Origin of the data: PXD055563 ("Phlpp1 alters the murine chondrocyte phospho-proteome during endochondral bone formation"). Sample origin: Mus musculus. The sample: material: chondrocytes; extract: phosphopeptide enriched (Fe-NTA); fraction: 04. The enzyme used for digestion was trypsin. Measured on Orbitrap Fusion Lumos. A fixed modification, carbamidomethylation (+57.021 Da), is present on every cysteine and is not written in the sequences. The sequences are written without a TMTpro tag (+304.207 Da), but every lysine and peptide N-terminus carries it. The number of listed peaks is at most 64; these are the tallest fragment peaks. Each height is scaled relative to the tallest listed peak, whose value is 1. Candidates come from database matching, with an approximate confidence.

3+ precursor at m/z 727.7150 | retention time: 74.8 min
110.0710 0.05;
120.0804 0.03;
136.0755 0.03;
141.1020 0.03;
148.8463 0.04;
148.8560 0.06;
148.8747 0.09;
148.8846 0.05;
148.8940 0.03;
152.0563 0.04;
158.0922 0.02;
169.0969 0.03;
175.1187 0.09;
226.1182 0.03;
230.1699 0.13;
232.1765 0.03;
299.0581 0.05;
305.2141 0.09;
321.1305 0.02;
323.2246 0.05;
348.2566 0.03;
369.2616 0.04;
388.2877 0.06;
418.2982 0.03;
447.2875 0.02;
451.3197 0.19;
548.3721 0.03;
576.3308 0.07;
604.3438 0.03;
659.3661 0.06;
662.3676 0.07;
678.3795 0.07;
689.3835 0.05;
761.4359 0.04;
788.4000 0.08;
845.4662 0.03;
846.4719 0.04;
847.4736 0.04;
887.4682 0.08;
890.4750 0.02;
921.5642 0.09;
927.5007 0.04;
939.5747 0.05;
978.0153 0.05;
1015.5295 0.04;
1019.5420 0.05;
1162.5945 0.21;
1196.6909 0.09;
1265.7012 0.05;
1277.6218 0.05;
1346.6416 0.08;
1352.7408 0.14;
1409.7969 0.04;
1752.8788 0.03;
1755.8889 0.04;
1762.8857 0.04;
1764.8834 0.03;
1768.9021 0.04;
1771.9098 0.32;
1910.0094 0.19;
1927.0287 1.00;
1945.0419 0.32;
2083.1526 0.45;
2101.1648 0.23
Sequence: KS(ph)DFQVNLNNASR (almost certain, 99%)
Modifications: phosphorylation on S2 | Chemical formula: C78[13C]14H152N23[15N]4O31P | Theoretical neutral mass: 2180.1236 Da | Precursor mass error: -0.2 ppm | Cleavages seen: 7 of 12 | Protein's organism: Mus musculus | Measured neutral mass: 2180.123 Da
Matched peaks:
110.0710 0.05 none;
120.0804 0.03 Imm-F;
136.0755 0.03 none;
141.1020 0.03 none;
148.8463 0.04 none;
148.8560 0.06 none;
148.8747 0.09 none;
148.8846 0.05 none;
148.8940 0.03 none;
152.0563 0.04 none;
158.0922 0.02 y1-NH3;
169.0969 0.03 none;
175.1187 0.09 y1;
226.1182 0.03 none;
230.1699 0.13 none;
232.1765 0.03 none;
299.0581 0.05 none;
305.2141 0.09 whole tag;
321.1305 0.02 none;
323.2246 0.05 none;
348.2566 0.03 none;
369.2616 0.04 b1 2+;
388.2877 0.06 none;
418.2982 0.03 none;
447.2875 0.02 none;
451.3197 0.19 none;
548.3721 0.03 none;
576.3308 0.07 none;
604.3438 0.03 none;
659.3661 0.06 none;
662.3676 0.07 none;
678.3795 0.07 none;
689.3835 0.05 none;
761.4359 0.04 none;
788.4000 0.08 y7;
845.4662 0.03 none;
846.4719 0.04 none;
847.4736 0.04 none;
887.4682 0.08 y8;
890.4750 0.02 none;
921.5642 0.09 b3-H3PO4;
927.5007 0.04 none;
939.5747 0.05 none;
978.0153 0.05 none;
1015.5295 0.04 y9;
1019.5420 0.05 b3;
1162.5945 0.21 y10;
1196.6909 0.09 b5-H3PO4;
1265.7012 0.05 none;
1277.6218 0.05 y11;
1346.6416 0.08 y12-H3PO4;
1352.7408 0.14 none;
1409.7969 0.04 b7-H3PO4;
1752.8788 0.03 none;
1755.8889 0.04 none;
1762.8857 0.04 none;
1764.8834 0.03 none;
1768.9021 0.04 none;
1771.9098 0.32 none;
1910.0094 0.19 none;
1927.0287 1.00 none;
1945.0419 0.32 none;
2083.1526 0.45 none;
2101.1648 0.23 none